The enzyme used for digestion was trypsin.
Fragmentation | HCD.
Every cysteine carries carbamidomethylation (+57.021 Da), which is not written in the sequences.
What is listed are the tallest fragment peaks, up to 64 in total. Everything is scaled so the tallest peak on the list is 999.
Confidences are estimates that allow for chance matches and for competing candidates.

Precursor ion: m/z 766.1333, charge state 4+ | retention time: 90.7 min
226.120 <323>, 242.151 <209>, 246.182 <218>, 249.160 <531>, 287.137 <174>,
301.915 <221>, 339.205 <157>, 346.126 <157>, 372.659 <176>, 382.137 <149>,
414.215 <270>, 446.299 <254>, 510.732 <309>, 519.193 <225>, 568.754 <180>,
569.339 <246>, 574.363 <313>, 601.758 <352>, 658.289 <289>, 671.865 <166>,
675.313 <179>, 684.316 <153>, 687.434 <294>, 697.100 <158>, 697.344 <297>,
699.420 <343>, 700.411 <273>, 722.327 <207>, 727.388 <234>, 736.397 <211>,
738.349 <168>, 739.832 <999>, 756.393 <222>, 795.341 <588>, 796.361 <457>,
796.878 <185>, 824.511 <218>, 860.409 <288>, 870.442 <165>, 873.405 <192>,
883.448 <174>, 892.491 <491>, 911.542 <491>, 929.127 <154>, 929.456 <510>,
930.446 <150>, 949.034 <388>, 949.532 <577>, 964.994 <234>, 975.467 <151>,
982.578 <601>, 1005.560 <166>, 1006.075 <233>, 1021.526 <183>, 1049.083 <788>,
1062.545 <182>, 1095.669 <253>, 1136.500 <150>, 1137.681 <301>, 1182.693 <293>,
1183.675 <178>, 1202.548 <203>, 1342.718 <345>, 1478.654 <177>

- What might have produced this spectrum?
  {"LYHEDHPQLSEEIQCSLASHIQSLVK": 0.99}

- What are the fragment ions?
  246.18 is y2, 446.30 is y4, 574.36 is y5, 687.43 is y6, 824.51 is y7, 911.54 is y8, 982.58 is y9, 1095.67 is y10, 1182.69 is y11, 1342.72 is y12, 671.87 is y12^2, 964.99 is y17^2, 1021.53 is y18^2, 756.39 is y20^3, 883.45 is y23^3, 929.13 is y24^3, 697.10 is y24^4, 414.22 is b3, 658.29 is b5, 795.34 is b6, 510.73 is b8^2, 675.31 is b11^2, 1478.65 is b12, 739.83 is b12^2, 796.36 is b13^2, 860.41 is b14^2, 727.39 is y13-NH3^2, 1202.55 is b10-H2O, 249.16 is a2, 226.12 is int(PQ), 242.15 is int(QL), 339.21 is int(PQL), 346.13 is int(SEE), 382.14 is int(HED), 519.19 is int(HEDH)